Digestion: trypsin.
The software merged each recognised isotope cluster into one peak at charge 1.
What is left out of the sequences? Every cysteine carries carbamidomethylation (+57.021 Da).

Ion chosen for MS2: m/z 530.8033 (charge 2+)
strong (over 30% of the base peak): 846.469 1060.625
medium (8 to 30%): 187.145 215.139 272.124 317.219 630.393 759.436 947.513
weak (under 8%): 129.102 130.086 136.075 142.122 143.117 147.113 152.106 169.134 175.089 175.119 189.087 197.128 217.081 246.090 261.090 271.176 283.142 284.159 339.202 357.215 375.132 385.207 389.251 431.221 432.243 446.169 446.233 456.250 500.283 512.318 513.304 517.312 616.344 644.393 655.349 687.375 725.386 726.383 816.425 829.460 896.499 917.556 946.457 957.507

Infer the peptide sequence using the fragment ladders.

The precursor's neutral mass is 1059.592 Da, given m/z 530.8033 and charge 2+.

The y ions, taken from the C-terminus, build up from water plus a proton (19.018):
y1 175.119: +156.101 = R
y3 389.251: +214.132 = a mass that would fit L/I + T
y4 517.312: +128.061 = Q
y5 630.393: +113.081 = L/I
y6 759.436: +129.043 = E
y7 846.469: +87.033 = S
y8 947.513: +101.044 = T
Subtract the last y ion from the whole peptide (MH+): 113.09 = L/I

What the steps support is LTSELQ<gap 214.132>R; they leave the rest open. Each L may be isoleucine.

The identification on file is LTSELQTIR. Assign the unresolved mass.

- TI: calculated 214.132, observed 214.132
Total: 1059.592 Da calculated, 1059.592 Da from the precursor.

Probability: 99%
Peak labels:
mz,ion
175.119,y1
389.251,y3
517.312,y4
630.393,y5
759.436,y6
846.469,y7
947.513,y8
215.139,b2
271.176,y2-NH3
500.283,y4-NH3
197.128,b2-H2O
284.159,b3-H2O
187.145,a2
189.087,internal TS
217.081,internal SE